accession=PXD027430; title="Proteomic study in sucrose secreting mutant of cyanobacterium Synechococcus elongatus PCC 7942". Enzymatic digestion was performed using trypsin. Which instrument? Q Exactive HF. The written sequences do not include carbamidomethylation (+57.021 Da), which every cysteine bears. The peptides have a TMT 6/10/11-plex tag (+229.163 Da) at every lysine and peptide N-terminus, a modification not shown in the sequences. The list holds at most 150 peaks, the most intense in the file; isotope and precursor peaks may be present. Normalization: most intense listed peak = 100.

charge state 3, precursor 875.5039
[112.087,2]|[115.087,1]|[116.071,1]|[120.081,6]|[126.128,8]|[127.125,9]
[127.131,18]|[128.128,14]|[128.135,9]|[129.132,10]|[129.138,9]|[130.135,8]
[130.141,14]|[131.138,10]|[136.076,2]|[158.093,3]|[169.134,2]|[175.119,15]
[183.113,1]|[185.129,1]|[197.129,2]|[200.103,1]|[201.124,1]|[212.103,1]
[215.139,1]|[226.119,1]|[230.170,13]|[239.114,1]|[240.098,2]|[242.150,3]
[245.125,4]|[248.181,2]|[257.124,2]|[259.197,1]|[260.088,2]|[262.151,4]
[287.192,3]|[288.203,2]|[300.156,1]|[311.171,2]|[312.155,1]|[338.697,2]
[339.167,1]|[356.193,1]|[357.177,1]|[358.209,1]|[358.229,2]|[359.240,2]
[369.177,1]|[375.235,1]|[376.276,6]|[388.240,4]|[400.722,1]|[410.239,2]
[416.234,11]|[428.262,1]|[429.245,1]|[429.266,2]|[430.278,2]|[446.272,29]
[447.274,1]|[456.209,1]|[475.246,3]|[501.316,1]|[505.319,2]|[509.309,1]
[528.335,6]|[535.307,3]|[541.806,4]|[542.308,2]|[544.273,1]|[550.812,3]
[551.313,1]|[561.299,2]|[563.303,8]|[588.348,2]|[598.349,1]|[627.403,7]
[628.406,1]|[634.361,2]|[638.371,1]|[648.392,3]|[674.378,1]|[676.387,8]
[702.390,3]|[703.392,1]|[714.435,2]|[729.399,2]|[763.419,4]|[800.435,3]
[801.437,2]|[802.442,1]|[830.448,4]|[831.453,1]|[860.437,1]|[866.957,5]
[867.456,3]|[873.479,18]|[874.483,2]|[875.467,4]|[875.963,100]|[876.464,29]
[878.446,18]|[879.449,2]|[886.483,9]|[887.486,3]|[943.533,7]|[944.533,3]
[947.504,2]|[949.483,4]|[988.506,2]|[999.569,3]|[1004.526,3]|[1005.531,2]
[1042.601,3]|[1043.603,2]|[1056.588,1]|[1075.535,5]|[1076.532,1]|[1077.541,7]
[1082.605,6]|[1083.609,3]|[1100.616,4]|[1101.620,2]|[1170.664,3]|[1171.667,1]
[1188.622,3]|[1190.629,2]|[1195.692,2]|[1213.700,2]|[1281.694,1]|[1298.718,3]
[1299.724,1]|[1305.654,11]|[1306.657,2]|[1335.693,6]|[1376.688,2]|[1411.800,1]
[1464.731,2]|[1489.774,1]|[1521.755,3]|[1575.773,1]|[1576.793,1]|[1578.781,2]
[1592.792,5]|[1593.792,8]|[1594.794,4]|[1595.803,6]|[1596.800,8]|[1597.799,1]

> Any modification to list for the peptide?
The answer is no.

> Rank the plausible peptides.
QAVVSGDLTIIQQVLQNSAAALR (99%)

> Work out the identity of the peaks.
immonium R-17 (112.09), reporter ion (126.13), reporter ion (127.13), reporter ion (127.13), reporter ion (128.13), reporter ion (128.14), reporter ion (129.13), reporter ion (129.14), reporter ion (130.14), reporter ion (130.14), reporter ion (131.14), y1-17 (158.09), y1 (175.12), intact tag (230.17), int(SGD) (260.09), y2 (288.20), int(QQV) (356.19), b1 (358.23), y3 (359.24), b2 (429.27), y4 (430.28), y5 (501.32), b3 (528.34), y6 (588.35), b4 (627.40), b4+i (628.41), y7 (702.39), y7+i (703.39), b5 (714.44), y8 (830.45), y8+i (831.45), b7 (886.48), b7+i (887.49), y9 (943.53), y9+i (944.53), b8 (999.57), y10 (1042.60), y10+i (1043.60), b9-18 (1082.61), b9-18+i (1083.61), b9 (1100.62), b9+i (1101.62), y11 (1170.66), y11+i (1171.67), b10-18 (1195.69), b10 (1213.70), y12-17 (1281.69), y12 (1298.72), y12+i (1299.72), y13 (1411.80)
Further peaks fit a co-eluting peptide: GEFLSDAQLDALSR [z=2] - y2 (262.15), y3 (375.24), b2 (416.23), y4 (446.27), y5 (561.30), b3 (563.30), b4 (676.39), b5 (763.42), y7 (802.44), y8 (873.48), b6 (878.45), b7 (949.48), y9 (988.51), y10 (1075.54), b8 (1077.54), y11 (1188.62), b9 (1190.63), b10 (1305.65), y12 (1335.69), b11 (1376.69), y13 (1464.73), b12 (1489.77)